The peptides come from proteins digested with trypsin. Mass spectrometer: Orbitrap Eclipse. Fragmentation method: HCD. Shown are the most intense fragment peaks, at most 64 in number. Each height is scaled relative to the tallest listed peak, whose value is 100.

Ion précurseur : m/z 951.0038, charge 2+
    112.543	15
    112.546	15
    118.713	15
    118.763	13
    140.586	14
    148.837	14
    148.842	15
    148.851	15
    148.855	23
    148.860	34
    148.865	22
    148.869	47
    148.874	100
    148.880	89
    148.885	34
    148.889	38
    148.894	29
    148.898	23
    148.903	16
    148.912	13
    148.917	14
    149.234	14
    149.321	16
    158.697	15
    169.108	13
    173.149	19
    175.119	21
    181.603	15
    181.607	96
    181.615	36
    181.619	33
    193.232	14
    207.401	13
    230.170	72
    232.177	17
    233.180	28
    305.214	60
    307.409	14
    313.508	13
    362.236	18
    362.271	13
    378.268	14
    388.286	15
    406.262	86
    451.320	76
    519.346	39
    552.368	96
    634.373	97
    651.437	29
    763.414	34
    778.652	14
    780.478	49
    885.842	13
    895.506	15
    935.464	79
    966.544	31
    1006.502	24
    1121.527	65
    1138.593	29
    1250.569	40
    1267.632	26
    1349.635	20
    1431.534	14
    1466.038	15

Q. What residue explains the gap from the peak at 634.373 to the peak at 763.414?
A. It works out to 129.041, which fits glutamate (E) (residue mass 129.043).

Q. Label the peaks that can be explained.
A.
mz,ion
451.32,y1+
552.37,y2+
651.44,y3+
780.48,y4+
895.51,y5+
966.54,y6+
1138.59,y8+
1267.63,y9+
406.26,b1+
519.35,b2+
634.37,b3+
763.41,b4+
935.46,b6+
1006.50,b7+
1121.53,b8+
1250.57,b9+
1349.64,b10+
378.27,a1+
305.21,intact tag

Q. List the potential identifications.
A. [+304.2071]-TIDEGDADEVTK[+304.2071] 99%

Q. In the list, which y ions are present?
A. y1, y2, y3, y4, y5, y6, y8 and y9.

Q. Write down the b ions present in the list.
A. b1, b2, b3, b4, b6, b7, b8, b9 and b10.

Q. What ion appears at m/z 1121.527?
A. The signal at m/z 1121.527 corresponds to b8+, namely the first 8 residues (TIDEGDAD), charge 1+.